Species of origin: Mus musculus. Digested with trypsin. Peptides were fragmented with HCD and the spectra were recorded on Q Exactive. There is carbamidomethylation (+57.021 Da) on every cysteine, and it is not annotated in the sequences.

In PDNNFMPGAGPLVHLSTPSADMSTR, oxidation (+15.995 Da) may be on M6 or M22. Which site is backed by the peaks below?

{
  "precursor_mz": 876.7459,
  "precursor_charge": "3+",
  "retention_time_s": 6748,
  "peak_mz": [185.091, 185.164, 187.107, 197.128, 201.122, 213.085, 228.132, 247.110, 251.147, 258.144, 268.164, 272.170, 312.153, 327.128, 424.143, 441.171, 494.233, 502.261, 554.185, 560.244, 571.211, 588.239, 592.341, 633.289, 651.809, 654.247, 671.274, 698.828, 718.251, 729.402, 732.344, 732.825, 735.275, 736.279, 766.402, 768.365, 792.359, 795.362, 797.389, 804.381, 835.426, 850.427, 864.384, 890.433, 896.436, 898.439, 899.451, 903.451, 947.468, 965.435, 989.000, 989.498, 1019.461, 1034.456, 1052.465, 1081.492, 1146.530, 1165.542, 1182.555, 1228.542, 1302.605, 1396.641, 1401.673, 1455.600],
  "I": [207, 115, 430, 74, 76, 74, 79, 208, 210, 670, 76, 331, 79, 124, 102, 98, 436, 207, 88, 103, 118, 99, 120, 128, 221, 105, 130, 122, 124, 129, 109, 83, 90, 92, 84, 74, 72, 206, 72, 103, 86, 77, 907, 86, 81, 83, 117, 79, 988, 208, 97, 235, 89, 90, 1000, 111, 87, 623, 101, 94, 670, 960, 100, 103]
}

The site is M6, and the peptide is written PDNNFM[Oxidation]PGAGPLVHLSTPSADMSTR. The ions y8+ at 864.384, y19++ at 947.468 and y10+ at 1052.465 fit M6 and not M22.

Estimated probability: 99%
Interpreted peaks:
1052.465	y10+
947.468	y19++
864.384	y8+
1302.605	y12+
1165.542	y11+
494.233	y4+
651.809	y12++
251.147	HL internal
965.435	y9+
185.091	a2+
671.274	b6-CH4SO+
327.128	b3+
718.251	b6-NH3+
571.211	b5-NH3+
732.344	b14++
560.244	a5+
424.143	b4-NH3+
1401.673	y13+
588.239	b5+
441.171	b4+
1034.456	y10-H2O+
735.275	b6+
890.433	y18-NH3++
201.122	LS internal
268.164	GPL internal
213.085	b2+